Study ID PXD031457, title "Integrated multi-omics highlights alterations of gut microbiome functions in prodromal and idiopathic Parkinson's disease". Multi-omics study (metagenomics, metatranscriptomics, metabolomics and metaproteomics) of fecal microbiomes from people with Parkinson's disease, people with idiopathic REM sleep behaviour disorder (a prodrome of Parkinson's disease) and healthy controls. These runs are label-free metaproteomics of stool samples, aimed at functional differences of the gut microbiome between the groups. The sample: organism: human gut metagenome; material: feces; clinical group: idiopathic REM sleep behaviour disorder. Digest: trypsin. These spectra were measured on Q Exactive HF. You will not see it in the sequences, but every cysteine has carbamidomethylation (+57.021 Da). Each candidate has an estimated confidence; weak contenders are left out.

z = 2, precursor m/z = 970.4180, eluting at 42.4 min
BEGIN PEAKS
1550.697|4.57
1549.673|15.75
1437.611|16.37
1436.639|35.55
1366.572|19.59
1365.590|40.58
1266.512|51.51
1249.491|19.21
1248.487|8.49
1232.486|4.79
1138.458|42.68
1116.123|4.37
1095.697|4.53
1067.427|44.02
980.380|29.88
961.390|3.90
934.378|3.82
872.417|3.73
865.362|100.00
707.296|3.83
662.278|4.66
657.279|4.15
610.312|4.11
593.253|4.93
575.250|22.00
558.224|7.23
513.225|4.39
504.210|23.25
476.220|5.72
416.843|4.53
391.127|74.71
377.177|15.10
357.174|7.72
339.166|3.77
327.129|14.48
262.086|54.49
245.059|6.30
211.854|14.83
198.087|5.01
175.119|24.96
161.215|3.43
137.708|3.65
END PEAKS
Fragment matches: y1 +R 175.119; y5 593.253; y6 +N 707.296; y8 +GT 865.362; y9 +N[Deamidated] 980.380; y10 +S 1067.427; y11 +A 1138.458; y12 +Q 1266.512; y13 +V 1365.590; y14 +A 1436.639; b2 +M[Oxidation]N 262.086; b3 +E 391.127; b4 +L 504.210; b5 +A 575.250; y12-H2O 1248.487; y12-NH3 1249.491; b2-CH4SO 198.087; b2-NH3 245.059; b3-CH4SO 327.129; b5-NH3 558.224; b6-NH3 657.279; a4 476.220; internal NEL-H2O 339.166; internal NEL 357.174
Candidates, best first:
1. M[Oxidation]NELAVQASN[Deamidated]GTNSDTDR | 0.99
Modifications: oxidation on M1 and deamidation on N10
Chemical formula: C74H122N24O35S
Precursor mass error: -0.5 ppm
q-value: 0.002
Stretches of unproven order: M1-N2, G11-T12, S14-D17